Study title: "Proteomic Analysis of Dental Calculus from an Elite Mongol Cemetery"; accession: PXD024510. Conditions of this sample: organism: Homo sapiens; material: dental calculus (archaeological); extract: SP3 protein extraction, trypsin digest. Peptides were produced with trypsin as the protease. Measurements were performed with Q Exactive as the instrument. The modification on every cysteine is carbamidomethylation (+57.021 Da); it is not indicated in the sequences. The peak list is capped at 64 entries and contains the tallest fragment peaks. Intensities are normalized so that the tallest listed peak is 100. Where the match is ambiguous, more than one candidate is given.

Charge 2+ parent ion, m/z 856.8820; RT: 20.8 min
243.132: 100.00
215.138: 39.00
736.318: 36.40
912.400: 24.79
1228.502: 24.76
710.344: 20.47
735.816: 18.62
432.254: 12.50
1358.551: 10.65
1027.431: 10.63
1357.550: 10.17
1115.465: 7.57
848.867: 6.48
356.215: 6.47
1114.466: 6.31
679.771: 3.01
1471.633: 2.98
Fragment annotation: 215.138 (a(2)), 243.132 (b(2)), 356.215 (b(3)), 432.254 (y(3)), 710.344 (y(5)), 735.816 (y(12)++), 912.400 (y(7)), 1027.431 (y(8)), 1114.466 (y(9)), 1115.465 (y(9) isotope), 1228.502 (y(10)), 1357.550 (y(11)), 1358.551 (y(11) isotope)
Putative peptide: LEIENSDSDYDREK
Certainty: near certain, 99%
Other possibilities: n/a
Formula: C70H109N19O31
Precursor mass error: -2.5 ppm